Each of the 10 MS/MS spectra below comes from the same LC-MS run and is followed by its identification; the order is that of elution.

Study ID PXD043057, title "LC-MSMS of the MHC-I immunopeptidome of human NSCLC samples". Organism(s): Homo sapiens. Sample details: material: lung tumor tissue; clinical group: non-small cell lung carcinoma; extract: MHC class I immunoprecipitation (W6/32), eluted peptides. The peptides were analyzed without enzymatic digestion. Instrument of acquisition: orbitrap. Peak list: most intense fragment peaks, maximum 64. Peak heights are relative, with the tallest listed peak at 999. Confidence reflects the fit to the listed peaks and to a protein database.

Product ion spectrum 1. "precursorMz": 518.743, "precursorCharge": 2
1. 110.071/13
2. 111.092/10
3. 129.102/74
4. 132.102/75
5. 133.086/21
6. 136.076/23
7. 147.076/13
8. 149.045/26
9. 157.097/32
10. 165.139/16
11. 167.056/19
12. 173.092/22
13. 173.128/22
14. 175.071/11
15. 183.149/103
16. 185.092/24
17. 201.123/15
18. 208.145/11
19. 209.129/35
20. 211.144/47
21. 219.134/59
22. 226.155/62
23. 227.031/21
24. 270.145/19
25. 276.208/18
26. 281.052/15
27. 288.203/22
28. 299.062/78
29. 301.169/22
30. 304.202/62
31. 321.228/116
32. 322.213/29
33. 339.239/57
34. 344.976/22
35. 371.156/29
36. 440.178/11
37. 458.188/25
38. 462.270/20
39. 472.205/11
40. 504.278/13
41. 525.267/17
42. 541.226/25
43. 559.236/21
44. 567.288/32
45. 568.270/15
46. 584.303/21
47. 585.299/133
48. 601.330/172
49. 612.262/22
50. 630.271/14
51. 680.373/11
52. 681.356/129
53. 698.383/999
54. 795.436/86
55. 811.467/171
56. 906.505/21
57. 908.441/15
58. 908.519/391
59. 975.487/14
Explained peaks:
132.10 y1 +L
219.13 y2 +S
185.09 b2 +SP
458.19 b5 +SGE
559.24 b6 +T
630.27 b7 +A
201.12 y2-H2O
440.18 b5-H2O
541.23 b6-H2O
612.26 b7-H2O
157.10 a2
Proposed peptide: SPSGETATSSL (confidence 0.90)
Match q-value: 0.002
Looks chimeric with: KPLPPSERL (2+, m/z 518.81): b2 226.16, y2 288.20, b3 339.24, y4 504.28, y5 601.33, y6 698.38, y7 811.47, y8 908.52

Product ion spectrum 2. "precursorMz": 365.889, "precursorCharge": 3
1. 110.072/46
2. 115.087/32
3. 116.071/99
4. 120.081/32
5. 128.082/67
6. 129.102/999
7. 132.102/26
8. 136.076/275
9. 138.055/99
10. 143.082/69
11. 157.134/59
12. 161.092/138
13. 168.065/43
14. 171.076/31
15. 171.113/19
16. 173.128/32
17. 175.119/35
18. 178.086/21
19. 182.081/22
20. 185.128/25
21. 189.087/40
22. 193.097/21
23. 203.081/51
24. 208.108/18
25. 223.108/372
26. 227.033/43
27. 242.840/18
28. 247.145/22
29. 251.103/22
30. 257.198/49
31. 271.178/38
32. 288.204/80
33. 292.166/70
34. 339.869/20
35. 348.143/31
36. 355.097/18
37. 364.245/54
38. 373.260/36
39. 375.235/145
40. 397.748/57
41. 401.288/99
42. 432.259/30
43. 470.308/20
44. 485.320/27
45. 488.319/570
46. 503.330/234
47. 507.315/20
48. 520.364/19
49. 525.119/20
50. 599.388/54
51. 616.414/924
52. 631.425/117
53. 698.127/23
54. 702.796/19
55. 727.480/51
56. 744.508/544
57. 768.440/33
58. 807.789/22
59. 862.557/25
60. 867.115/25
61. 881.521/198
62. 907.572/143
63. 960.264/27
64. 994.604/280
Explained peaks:
132.10 y1 +L
288.20 y2 +R
401.29 y3 +L
488.32 y4 +S
616.41 y5 +K
744.51 y6 +K
907.57 y7 +Y
994.60 y8 +S
189.09 b2 +TS
271.18 y2-NH3
470.31 y4-H2O
599.39 y5-NH3
727.48 y6-NH3
364.25 y6-NH3^2
171.08 b2-H2O
161.09 a2
223.11 internal-SY-CO
251.10 internal-SY
257.20 internal-KK
292.17 internal-YK
485.32 internal-KSLR
136.08 imm Y
Proposed peptide: TSYKKSLRL (confidence 0.99)
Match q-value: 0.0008

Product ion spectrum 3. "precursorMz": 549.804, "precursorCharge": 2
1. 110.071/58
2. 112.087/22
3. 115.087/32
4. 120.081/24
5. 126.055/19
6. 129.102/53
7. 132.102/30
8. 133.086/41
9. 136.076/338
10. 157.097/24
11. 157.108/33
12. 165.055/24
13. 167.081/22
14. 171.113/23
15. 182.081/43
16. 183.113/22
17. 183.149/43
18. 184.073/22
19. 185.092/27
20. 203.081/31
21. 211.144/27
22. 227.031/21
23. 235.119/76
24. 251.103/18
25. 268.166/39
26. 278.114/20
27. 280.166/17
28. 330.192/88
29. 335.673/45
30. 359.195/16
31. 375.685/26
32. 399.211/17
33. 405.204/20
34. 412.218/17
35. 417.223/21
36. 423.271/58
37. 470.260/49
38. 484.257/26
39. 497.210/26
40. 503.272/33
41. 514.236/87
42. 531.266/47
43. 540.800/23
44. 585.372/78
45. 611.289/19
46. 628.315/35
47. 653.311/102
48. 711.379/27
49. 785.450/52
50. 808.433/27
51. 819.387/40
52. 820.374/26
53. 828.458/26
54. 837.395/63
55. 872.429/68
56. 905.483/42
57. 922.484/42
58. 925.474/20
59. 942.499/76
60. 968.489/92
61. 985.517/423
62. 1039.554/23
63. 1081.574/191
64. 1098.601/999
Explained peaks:
132.10 y1 +L
585.37 y5
828.46 y7 +QD
942.50 y8 +N
399.21 b3 +RNQ
514.24 b4 +D
335.67 b5^2 +R
484.26 b8^2 +PSL
925.47 y8-NH3
497.21 b4-NH3
653.31 b5-NH3
375.69 b6-NH3^2
837.40 b7-NH3
540.80 precursor-H2O^2
1098.60 precursor
112.09 imm R-NH3
Proposed peptide: RNQDRPSLL (confidence 0.99)
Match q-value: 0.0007

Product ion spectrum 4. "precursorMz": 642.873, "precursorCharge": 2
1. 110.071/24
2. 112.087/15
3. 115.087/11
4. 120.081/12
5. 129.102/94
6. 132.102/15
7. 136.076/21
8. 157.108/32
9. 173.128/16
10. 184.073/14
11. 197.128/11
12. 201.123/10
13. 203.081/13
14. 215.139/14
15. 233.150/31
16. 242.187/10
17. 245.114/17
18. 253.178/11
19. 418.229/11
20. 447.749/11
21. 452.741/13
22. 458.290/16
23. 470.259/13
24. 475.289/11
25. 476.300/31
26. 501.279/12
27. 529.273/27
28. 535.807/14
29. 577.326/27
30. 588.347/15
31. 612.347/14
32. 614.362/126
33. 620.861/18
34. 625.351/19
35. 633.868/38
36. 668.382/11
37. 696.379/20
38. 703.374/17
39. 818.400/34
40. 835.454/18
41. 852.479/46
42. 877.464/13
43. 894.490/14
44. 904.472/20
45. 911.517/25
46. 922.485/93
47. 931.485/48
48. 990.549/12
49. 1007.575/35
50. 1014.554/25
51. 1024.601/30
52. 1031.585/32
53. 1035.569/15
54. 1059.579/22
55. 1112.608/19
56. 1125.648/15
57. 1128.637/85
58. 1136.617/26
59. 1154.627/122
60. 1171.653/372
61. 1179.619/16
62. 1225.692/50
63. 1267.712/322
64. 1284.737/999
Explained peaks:
132.10 y1 +L
233.15 y2 +T
1031.59 y9
1128.64 y10 +P
696.38 b6
852.48 b7 +R
470.26 b8^2 +S
577.33 b10^2 +IT
215.14 y2-H2O
1014.55 y9-NH3
835.45 b7-NH3
418.23 b7-NH3^2
922.49 b8-NH3
1035.57 b9-NH3
1136.62 b10-NH3
668.38 a6
633.87 precursor-H2O^2
1284.74 precursor
112.09 imm R-NH3
Proposed peptide: RPNQSLRSITL (confidence 0.99)
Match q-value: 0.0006

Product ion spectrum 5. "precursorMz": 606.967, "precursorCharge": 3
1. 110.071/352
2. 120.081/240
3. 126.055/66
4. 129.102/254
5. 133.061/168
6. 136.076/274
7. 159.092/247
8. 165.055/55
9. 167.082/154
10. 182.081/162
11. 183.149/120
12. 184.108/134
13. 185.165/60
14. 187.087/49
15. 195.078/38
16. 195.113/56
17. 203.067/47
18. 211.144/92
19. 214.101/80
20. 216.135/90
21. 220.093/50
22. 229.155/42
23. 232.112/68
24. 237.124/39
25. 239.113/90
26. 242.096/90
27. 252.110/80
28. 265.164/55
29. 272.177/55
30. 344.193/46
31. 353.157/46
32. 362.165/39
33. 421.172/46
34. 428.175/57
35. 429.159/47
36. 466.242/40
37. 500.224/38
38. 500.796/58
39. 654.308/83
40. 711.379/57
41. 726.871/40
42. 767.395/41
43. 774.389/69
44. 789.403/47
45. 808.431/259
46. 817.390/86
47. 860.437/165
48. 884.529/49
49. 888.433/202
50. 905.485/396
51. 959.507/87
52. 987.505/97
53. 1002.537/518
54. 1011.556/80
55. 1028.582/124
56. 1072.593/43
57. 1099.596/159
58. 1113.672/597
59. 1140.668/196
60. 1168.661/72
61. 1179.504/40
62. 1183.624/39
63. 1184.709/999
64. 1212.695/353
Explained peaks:
133.06 y1 +N
220.09 y2 +S
817.39 b8
888.43 b9 +A
987.51 b10 +V
726.87 b14^2
203.07 y2-NH3
195.08 b2-NH3
1183.62 b12-H2O
184.11 a2
789.40 a8
860.44 a9
959.51 a10
110.07 imm H
120.08 imm F
Proposed peptide: NPARSFGSAVITHNFSN (confidence 0.90)
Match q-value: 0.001

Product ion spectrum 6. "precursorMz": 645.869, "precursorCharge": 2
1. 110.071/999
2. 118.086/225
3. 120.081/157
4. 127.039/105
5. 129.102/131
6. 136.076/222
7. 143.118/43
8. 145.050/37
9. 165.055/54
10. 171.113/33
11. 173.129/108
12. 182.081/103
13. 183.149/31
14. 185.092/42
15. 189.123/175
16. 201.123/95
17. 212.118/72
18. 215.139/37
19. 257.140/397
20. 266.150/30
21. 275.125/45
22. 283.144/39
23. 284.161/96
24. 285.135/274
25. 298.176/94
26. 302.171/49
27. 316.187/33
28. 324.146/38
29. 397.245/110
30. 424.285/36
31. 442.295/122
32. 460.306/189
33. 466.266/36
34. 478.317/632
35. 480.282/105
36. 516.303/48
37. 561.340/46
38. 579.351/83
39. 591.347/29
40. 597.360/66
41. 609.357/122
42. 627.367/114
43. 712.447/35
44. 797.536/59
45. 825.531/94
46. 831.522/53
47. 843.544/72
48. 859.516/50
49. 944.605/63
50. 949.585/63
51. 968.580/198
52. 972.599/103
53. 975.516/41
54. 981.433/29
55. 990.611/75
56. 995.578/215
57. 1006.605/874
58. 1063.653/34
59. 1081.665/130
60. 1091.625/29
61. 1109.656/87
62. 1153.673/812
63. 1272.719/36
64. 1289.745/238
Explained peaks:
182.08 y1 +Y
949.59 y8
1006.61 y9 +G
1153.67 y10 +F
285.14 b2 +HF
1109.66 b10
324.15 b3-H2O
257.14 a2
1081.67 a10
173.13 internal-LS-CO
201.12 internal-LS
110.07 imm H
120.08 imm F
136.08 imm Y
Proposed peptide: HFGGKRLSLLY (confidence 0.90)
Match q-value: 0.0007

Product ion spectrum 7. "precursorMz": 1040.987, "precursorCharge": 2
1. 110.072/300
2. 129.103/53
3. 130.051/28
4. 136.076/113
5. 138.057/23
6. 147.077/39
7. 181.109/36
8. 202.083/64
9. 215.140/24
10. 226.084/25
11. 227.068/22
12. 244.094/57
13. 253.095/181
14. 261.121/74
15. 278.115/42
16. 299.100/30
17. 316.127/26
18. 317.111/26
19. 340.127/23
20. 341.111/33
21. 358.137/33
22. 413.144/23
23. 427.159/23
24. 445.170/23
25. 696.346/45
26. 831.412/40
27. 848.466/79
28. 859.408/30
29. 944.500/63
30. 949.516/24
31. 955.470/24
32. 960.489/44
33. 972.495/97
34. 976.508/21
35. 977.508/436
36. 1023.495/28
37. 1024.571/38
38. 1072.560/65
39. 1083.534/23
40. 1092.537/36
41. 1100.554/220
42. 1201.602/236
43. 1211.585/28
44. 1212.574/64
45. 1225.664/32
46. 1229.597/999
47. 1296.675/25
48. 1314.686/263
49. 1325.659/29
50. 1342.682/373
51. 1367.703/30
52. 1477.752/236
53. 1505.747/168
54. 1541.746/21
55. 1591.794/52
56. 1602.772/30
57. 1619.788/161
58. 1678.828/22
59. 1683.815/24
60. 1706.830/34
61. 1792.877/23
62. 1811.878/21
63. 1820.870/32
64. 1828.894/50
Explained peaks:
147.08 y1 +Q
261.12 y2 +N
1541.75 y12
1828.89 y15 +SSI
253.10 b2 +HD
340.13 b3 +S
427.16 b4 +S
696.35 b6 +IR
859.41 b7 +Y
972.50 b8 +L
1100.55 b9 +Q
1229.60 b10 +E
1342.68 b11 +I
1505.75 b12 +Y
1619.79 b13 +N
1706.83 b14 +S
1820.87 b15 +N
130.05 y1-NH3
244.09 y2-NH3
358.14 y3-NH3
445.17 y4-NH3
1811.88 y15-NH3
955.47 b8-NH3
1083.53 b9-NH3
1211.59 b10-H2O
1212.57 b10-NH3
1325.66 b11-NH3
1602.77 b13-NH3
831.41 a7
944.50 a8
1072.56 a9
1201.60 a10
1314.69 a11
1477.75 a12
1591.79 a13
1678.83 a14
1792.88 a15
202.08 internal-NS
278.12 internal-YN
316.13 internal-NSN
110.07 imm H
136.08 imm Y
Proposed peptide: HDSSIRYLQEIYNSNNQ (confidence 0.99)
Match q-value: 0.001

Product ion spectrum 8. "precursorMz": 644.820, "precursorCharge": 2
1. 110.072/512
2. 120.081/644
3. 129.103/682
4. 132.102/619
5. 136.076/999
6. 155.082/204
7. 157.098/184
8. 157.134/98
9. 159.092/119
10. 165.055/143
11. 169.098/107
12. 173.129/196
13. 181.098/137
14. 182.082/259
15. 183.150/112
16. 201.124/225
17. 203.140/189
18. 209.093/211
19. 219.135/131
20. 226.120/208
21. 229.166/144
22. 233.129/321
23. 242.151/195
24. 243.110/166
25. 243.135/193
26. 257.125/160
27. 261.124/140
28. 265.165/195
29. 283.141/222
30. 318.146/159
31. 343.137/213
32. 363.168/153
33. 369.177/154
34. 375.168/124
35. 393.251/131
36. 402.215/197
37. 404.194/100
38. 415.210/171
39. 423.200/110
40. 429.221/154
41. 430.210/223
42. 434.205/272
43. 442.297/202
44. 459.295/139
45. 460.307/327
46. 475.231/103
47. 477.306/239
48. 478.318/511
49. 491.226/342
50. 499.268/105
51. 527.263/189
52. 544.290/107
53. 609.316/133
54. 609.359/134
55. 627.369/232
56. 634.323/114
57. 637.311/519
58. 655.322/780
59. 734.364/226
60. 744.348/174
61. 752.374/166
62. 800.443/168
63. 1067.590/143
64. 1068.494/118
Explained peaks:
132.10 y1 +L
203.14 y2 +A
634.32 y7
226.12 b2 +QP
655.32 b7
752.37 b8 +P
242.15 y3-H2O
209.09 b2-NH3
363.17 b4-NH3
434.21 b5-NH3
491.23 b6-NH3
637.31 b7-H2O
734.36 b8-H2O
1068.49 b12-H2O
243.11 internal-GGGA
283.14 internal-PGAG
318.15 internal-PYG
375.17 internal-PYGG
430.21 internal-PGAGF
527.26 internal-PPGAGF
120.08 imm F
136.08 imm Y
Proposed peptide: QPPGAGFPYGGGAL (confidence 0.90)
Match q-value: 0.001

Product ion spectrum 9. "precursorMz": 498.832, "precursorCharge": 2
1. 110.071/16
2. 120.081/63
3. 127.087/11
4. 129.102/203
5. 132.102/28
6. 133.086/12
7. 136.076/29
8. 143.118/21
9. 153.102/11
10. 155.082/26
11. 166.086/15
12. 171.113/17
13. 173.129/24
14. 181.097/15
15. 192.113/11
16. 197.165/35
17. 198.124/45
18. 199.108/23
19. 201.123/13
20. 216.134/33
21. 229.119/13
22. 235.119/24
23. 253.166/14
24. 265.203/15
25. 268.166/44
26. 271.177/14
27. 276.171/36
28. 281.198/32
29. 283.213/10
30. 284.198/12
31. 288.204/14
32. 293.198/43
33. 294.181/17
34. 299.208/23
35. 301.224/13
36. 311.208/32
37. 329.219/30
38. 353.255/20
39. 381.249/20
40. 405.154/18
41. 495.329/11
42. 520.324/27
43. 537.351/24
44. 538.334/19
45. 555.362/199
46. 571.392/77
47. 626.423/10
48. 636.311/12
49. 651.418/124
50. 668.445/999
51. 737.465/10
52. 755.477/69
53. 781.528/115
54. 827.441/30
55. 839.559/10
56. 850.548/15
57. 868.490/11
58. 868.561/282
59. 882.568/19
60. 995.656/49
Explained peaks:
132.10 y1 +L
288.20 y2 +R
571.39 y5 +GLL
668.45 y6 +P
781.53 y7 +I
868.56 y8 +S
216.13 b2 +KS
329.22 b3 +I
271.18 y2-NH3
651.42 y6-NH3
850.55 y8-H2O
198.12 b2-H2O
199.11 b2-NH3
311.21 b3-H2O
301.22 a3
127.09 internal-PG-CO
143.12 internal-GL-CO
155.08 internal-PG
171.11 internal-GL
173.13 internal-SI-CO
201.12 internal-SI
268.17 internal-IPG
284.20 internal-GLL
381.25 internal-IPGL
537.35 internal-PGLLR
Proposed peptide: KSIPGLLRL (confidence 0.99)
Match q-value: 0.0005

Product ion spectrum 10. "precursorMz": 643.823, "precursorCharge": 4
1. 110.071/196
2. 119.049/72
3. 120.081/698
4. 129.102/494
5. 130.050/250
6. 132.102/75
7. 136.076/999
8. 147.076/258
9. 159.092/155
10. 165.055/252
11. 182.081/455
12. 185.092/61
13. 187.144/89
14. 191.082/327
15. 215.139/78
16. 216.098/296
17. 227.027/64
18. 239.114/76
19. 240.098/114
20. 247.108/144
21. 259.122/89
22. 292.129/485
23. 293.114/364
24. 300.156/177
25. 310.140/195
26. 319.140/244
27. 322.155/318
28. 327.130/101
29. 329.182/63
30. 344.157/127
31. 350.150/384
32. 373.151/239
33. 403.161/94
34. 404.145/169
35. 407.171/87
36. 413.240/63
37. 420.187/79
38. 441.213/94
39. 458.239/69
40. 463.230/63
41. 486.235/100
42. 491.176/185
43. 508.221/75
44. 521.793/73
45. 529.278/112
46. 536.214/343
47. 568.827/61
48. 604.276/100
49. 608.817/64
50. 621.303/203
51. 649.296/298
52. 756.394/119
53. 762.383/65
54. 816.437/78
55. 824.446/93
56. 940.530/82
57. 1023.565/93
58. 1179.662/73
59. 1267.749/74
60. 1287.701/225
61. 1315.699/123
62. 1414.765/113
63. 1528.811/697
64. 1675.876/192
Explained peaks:
147.08 y1 +Q
608.82 b10^2
1315.70 b11 +V
1414.77 b12 +V
1528.81 b13 +N
1675.88 b14 +F
130.05 y1-NH3
756.39 b13-NH3^2
1287.70 a11
458.24 internal-VNFP
491.18 internal-PYDD
120.08 imm F
136.08 imm Y
Proposed peptide: FRRRDTAQQGVVNFPYDDFIQ (confidence 0.90)
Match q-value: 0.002